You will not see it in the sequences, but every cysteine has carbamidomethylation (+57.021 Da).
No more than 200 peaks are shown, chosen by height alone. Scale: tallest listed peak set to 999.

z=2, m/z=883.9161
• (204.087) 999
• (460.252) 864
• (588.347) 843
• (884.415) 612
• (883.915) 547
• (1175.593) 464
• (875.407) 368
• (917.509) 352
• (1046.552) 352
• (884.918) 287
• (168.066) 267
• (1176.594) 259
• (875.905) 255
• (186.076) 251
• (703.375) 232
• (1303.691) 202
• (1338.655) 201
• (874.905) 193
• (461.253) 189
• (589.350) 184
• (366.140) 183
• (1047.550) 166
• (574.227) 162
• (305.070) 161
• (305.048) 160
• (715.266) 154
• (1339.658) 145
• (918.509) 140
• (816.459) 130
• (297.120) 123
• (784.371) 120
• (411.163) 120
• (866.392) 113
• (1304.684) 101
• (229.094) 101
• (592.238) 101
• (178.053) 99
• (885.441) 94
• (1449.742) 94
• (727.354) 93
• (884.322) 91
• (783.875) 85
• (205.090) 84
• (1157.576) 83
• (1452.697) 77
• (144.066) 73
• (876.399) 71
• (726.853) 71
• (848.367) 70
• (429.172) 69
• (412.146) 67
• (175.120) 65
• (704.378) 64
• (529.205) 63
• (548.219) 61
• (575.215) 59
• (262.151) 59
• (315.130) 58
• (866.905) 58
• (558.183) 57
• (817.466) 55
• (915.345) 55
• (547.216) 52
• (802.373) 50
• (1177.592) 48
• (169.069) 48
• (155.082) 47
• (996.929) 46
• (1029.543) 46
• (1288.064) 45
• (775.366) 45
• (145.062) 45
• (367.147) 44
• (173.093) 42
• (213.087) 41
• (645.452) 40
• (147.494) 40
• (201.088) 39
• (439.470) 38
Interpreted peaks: 173.093 a2; 175.120 y1; 201.088 b2; 229.094 int(NN); 262.151 y2; 297.120 b3-H2O; 315.130 b3; 411.163 b4-H2O; 412.146 b4-NH3; 429.172 b4; 460.252 y4; 461.253 y4 iso1; 574.227 b5-H2O; 575.215 b5-NH3; 588.347 y5; 589.350 y5 iso1; 592.238 b5; 703.375 y6; 704.378 y6 iso1; 726.853 y12^2; 727.354 y12^2 iso1; 775.366 y13-NH3^2; 783.875 y13^2; 784.371 y13^2 iso1; 816.459 y7; 817.466 y7 iso1; 874.905 precursor-H2O^2; 875.407 precursor-NH3^2; 875.905 precursor-NH3^2 iso1; 876.399 precursor-NH3^2 iso2; 883.915 precursor^2; 884.415 precursor^2 iso1; 884.918 precursor^2 iso2; 917.509 y8; 918.509 y8 iso1; 1046.552 y9; 1047.550 y9 iso1; 1157.576 y10-H2O; 1175.593 y10; 1176.594 y10 iso1; 1177.592 y10 iso2; 1338.655 y11; 1339.658 y11 iso1; 1452.697 y12
Ranking:
1) EANNYEETLDKPTSR | 99%
Molecular formula: C73H115N21O30
Cleavages seen: 12 of 14
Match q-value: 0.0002
From protein: Secretogranin-3 (Scg3, P47867)
Precursor neutral mass: 1765.818 Da

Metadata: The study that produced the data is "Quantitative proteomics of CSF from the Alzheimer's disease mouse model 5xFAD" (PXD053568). Origin (species): Mus musculus. Sample conditions: material: cerebrospinal fluid. The peptides come from proteins digested with trypsin. Measured on Q Exactive HF (HCD).